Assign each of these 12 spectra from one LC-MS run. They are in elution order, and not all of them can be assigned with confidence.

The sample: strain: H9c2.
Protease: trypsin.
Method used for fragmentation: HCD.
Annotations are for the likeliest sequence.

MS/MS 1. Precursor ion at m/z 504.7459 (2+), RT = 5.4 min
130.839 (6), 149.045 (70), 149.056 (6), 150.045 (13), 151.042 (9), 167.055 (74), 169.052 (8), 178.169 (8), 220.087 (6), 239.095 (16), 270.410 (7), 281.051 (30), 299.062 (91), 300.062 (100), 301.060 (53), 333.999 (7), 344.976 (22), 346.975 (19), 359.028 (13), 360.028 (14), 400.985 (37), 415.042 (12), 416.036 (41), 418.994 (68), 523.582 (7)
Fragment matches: none
Top candidate: unassigned

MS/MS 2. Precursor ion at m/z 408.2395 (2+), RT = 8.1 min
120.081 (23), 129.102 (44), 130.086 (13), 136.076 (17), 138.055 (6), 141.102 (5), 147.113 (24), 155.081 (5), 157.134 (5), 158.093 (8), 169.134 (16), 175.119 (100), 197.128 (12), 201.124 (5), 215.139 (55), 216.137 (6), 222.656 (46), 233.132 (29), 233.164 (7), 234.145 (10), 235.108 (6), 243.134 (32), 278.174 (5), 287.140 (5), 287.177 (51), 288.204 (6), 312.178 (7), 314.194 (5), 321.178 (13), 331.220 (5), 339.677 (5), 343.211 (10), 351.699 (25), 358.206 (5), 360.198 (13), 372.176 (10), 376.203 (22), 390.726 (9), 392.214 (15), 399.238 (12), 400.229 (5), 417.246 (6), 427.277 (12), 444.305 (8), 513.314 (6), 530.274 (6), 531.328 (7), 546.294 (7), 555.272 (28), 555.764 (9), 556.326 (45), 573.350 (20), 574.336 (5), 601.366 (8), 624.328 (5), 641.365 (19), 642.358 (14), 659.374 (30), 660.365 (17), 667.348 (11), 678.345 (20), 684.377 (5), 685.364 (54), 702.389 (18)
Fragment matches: none
Top candidate: none found

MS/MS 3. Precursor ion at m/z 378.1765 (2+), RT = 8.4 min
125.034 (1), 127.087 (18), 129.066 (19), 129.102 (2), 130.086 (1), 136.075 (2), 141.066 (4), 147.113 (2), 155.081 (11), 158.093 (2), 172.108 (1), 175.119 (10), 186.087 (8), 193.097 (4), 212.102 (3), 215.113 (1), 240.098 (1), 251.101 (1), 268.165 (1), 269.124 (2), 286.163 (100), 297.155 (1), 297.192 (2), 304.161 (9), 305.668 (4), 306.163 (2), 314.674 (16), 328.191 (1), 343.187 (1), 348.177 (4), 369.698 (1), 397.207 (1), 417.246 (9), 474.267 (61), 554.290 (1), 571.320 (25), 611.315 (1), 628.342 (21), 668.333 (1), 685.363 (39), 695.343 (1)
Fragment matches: none
Top candidate: no confident match

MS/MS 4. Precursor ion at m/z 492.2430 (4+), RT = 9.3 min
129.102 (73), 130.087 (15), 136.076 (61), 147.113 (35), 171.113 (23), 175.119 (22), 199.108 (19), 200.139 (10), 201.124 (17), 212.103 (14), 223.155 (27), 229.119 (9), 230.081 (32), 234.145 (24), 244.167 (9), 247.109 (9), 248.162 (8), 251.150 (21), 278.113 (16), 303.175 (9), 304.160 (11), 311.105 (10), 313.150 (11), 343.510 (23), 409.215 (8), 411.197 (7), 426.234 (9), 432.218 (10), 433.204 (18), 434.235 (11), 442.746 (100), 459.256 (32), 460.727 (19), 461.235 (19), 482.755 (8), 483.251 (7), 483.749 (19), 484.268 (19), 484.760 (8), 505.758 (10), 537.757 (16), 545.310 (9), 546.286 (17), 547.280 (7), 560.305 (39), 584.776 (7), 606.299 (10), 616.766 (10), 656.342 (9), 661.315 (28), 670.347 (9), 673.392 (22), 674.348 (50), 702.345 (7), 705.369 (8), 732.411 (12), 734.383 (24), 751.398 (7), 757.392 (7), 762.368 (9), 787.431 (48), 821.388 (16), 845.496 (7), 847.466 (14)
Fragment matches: none
Top candidate: unidentified

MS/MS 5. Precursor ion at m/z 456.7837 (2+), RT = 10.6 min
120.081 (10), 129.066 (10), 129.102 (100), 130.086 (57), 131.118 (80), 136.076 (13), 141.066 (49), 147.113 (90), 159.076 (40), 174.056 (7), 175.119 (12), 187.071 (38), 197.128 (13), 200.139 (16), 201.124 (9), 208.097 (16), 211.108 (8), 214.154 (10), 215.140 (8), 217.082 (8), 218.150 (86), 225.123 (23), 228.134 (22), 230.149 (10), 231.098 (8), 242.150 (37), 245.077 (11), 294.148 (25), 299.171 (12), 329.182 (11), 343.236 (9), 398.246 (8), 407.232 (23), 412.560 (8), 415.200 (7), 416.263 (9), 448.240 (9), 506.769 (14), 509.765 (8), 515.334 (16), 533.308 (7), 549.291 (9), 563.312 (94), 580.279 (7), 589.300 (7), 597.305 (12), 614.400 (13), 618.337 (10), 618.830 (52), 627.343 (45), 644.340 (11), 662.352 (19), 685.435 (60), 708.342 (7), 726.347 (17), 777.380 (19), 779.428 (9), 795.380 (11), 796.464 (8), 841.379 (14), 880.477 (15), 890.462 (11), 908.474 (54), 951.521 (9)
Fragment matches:
175.119  y1 +R
416.263  y4 +AVA
515.334  y5 +V
614.400  y6 +V
685.435  y7 +A
228.134  b2 +VQ
299.171  b3 +A
398.246  b4 +V
796.464  y8-NH3
211.108  b2-NH3
200.139  a2
Top candidate: VQAVVAVAR [80%]; alternatively none of these [20%]

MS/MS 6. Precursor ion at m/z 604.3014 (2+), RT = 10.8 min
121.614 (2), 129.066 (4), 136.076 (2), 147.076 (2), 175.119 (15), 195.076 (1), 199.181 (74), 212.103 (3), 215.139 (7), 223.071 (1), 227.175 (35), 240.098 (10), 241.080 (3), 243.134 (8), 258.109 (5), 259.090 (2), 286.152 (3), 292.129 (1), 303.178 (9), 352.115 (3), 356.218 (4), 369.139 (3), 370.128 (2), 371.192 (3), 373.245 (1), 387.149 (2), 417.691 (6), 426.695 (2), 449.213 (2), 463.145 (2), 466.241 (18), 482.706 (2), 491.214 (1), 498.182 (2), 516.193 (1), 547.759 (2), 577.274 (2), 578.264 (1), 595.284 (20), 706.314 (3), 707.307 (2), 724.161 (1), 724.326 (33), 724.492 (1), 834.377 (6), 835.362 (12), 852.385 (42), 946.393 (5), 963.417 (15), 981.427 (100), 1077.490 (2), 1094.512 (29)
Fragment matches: none
Top candidate: none found

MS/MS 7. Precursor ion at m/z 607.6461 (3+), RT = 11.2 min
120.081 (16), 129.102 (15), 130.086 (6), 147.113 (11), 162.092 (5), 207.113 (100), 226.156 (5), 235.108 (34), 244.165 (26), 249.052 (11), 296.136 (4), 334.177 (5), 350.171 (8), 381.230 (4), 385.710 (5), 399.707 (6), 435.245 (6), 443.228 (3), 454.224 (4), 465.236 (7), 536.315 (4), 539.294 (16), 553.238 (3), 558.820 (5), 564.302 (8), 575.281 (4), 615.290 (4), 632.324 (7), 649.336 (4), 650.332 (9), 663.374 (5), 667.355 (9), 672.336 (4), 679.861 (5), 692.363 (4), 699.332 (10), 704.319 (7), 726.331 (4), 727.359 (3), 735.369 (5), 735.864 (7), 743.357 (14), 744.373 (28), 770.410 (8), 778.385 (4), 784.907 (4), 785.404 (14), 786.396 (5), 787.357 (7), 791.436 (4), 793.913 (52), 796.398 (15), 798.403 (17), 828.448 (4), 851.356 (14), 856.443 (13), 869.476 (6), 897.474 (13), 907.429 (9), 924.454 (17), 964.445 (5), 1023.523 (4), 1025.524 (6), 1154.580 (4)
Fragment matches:
147.113  y1 +K
244.165  y2 +P
699.332  y5 +YYE
350.171  y5 2+
1154.580  y9
793.913  y12 2+ +RLY
235.108  b2 +SF
667.355  b5 +RLY
334.177  b5 2+
129.102  y1-H2O
130.086  y1-NH3
226.156  y2-H2O
784.907  y12-H2O 2+
785.404  y12-NH3 2+
649.336  b5-H2O
650.332  b5-NH3
207.113  a2
120.081  F immonium
Top candidate: SFRLYREGIYYEPK [35%]; alternatively none of these [65%]

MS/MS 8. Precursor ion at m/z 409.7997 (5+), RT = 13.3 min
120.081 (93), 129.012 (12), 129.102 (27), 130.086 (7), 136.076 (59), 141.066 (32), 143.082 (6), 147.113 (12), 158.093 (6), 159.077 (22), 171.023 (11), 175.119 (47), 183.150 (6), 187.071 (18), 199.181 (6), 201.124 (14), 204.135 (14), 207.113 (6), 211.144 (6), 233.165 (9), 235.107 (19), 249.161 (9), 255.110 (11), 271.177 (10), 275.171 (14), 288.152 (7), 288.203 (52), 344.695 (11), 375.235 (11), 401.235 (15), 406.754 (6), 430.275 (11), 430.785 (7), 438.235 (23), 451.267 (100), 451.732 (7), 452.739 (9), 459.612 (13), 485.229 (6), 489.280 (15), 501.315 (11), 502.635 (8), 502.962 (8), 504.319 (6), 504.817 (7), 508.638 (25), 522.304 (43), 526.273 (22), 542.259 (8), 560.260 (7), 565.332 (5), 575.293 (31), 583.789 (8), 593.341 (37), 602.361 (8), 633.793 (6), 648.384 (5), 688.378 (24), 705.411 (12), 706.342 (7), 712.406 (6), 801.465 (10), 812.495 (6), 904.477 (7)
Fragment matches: none
Top candidate: unassigned

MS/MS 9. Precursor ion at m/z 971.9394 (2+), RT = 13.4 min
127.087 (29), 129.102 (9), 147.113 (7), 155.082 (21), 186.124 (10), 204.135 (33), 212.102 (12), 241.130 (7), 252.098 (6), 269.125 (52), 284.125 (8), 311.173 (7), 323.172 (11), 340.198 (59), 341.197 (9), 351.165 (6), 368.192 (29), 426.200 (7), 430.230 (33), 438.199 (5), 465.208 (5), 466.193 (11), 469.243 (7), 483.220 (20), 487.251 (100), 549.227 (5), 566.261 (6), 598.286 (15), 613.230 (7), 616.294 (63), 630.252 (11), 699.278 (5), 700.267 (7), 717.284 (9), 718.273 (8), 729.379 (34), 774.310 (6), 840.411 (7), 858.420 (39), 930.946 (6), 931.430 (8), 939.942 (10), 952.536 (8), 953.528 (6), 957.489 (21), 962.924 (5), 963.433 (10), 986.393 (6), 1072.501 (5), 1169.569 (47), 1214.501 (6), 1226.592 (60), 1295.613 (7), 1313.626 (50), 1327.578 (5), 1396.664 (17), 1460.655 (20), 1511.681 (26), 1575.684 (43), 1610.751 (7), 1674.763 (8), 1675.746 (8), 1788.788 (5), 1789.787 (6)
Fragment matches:
147.113  y1 +K
204.135  y2 +G
430.230  y4 +PE
487.251  y5 +G
616.294  y6 +E
729.379  y7 +I
858.420  y8 +E
957.489  y9 +V
1169.569  y11 +PD
1226.592  y12 +G
1313.626  y13 +S
1460.655  y14 +M[Oxidation]
1575.684  y15 +D
1674.763  y16 +V
1788.788  y17 +N
155.082  b2 +GP
269.125  b3 +N
368.192  b4 +V
483.220  b5 +D
630.252  b6 +M[Oxidation]
717.284  b7 +S
774.310  b8 +G
986.393  b10 +PD
1214.501  b12 +VE
1327.578  b13 +I
129.102  y1-H2O
186.124  y2-H2O
469.243  y5-H2O
598.286  y6-H2O
840.411  y8-H2O
1295.613  y13-H2O
1396.664  y14-CH4SO
1511.681  y15-CH4SO
1610.751  y16-CH4SO
252.098  b3-NH3
351.165  b4-NH3
465.208  b5-H2O
466.193  b5-NH3
566.261  b6-CH4SO
613.230  b6-NH3
699.278  b7-H2O
700.267  b7-NH3
1675.746  b17-CH4SO
127.087  a2
241.130  a3
340.198  a4
939.942  parent-CH4SO 2+
963.433  parent-NH3 2+
212.102  int. PN
284.125  int. EGP
311.173  int. PNV
426.200  int. PNVD
1789.787  y17 M+1
Top candidate: GPNVDM[Oxidation]SGPDVEIEGPEGK [99%]
Theoretical neutral mass: 1941.8626 Da; Explained intensity: 93%; Order taken from the database: G1-P2, P9-D10, P16-E17

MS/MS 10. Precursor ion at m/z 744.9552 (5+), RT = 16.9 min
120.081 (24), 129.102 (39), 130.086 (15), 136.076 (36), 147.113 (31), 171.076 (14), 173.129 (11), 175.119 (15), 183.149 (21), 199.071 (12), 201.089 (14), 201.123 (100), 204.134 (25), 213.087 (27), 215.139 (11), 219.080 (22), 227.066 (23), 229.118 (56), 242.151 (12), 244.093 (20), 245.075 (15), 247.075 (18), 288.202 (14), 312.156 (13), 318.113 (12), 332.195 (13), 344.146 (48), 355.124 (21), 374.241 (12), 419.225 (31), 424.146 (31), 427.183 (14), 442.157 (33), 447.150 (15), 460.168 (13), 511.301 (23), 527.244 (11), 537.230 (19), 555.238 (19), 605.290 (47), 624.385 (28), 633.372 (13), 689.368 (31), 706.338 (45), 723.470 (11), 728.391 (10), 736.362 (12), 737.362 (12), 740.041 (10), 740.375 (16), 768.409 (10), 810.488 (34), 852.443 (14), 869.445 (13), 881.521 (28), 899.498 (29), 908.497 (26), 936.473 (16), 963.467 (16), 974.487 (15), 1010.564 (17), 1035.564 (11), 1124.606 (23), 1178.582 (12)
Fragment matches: none
Top candidate: unknown

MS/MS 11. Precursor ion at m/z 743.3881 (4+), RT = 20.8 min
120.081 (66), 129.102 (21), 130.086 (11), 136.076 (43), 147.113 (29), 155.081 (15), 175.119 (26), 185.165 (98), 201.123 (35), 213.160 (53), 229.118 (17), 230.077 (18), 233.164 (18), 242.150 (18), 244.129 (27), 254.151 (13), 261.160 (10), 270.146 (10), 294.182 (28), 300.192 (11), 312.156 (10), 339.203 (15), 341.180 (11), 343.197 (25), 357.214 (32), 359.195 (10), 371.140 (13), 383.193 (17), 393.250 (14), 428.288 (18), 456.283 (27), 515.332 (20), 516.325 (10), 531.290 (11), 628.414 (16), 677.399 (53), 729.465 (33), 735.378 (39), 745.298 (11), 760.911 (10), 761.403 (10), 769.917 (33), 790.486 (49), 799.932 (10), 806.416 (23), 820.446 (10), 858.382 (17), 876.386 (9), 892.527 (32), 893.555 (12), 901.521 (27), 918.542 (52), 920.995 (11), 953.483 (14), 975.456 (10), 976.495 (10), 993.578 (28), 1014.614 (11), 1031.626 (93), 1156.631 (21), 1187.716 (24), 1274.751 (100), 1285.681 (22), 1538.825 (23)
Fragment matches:
175.119  y1 +R
515.332  y4 +QVL
628.414  y5 +I
729.465  y6 +T
892.527  y7 +Y
993.578  y8 +T
1156.631  y9 +Y
1285.681  y10 +E
1538.825  y13 +PGV
769.917  y13 2+
820.446  y14 2+ +T
229.118  b2 +EV
876.386  b9
975.456  b10 +V
760.911  y13-H2O 2+
761.403  y13-NH3 2+
312.156  b3-H2O
745.298  b8-H2O
858.382  b9-H2O
201.123  a2
244.129  int. VSG
254.151  int. PGV
343.197  int. TIQ
359.195  int. SGLT
383.193  int. PGVE
136.076  Y immonium
Top candidate: EVTSDSGSIVVSGLTPGVEYTYTIQVLR [90%]
Theoretical neutral mass: 2969.5233 Da; Explained intensity: 33%; Order taken from the database: E1-V2, T3-I9, V11-L14, P16-V18, Q25-L27
Looks chimeric with: VISGVLQLGNIVFK, charge 2, m/z 743.95; its peaks: y1 147.113, b2 213.160, y2 294.182, b3 300.192, b4 357.214, y3 393.250, b5 456.283, y6 677.399, y7 790.486, y8 918.542, y9 1031.626, y11 1187.716, y12 1274.751

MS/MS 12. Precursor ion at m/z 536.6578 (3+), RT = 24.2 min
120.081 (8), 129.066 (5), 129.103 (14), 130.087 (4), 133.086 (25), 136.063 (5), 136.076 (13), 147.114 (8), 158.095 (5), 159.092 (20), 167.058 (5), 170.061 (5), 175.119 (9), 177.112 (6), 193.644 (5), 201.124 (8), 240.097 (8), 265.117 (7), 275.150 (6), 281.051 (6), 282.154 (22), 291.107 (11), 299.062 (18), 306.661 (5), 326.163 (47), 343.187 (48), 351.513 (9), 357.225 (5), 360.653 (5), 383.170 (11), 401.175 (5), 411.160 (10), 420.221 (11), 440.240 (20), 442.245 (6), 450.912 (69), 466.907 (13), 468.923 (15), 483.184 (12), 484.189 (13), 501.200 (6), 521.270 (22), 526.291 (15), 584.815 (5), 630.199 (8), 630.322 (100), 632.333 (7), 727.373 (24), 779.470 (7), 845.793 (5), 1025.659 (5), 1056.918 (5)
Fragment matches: none
Top candidate: no peptide assigned